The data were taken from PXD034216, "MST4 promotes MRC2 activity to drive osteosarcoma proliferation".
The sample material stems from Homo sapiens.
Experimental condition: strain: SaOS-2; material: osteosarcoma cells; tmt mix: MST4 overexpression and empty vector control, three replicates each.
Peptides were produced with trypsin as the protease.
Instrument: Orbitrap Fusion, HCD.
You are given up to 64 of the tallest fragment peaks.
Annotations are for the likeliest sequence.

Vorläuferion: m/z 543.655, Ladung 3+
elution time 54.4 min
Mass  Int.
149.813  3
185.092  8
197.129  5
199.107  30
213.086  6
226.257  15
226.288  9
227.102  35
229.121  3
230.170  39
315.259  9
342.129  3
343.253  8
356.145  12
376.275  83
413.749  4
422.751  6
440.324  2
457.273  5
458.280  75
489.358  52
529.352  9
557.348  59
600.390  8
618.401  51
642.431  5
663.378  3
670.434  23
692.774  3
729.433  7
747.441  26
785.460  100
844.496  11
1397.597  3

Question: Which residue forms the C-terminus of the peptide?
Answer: K (lysine).

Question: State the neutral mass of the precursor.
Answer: Taking the proton mass 1.00728 off the m/z and then multiplying by 3 gives 1627.943 Da.

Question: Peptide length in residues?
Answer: Residue count: 10.

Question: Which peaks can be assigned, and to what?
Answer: b5 (785.460), y1 (376.275), b2 (458.280), b3 (557.348), y2 (489.358), y3 (618.401), cleaved tag (230.170), int(PE) (227.102), int(PE-CO) (199.107), y4 (747.441), b4 (670.434), int(PEE) (356.145), y5 (844.496), a3 (529.352), a1 (315.259), y3-H2O (600.390), int(DP-CO) (185.092), b1 (343.253), y4-H2O (729.433), y5++ (422.751), int(DP) (213.086), y5-H2O++ (413.749), int(DPE) (342.129)

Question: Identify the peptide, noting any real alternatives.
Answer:
1. (tmt)-IDVLDPEELK(tmt) | 0.99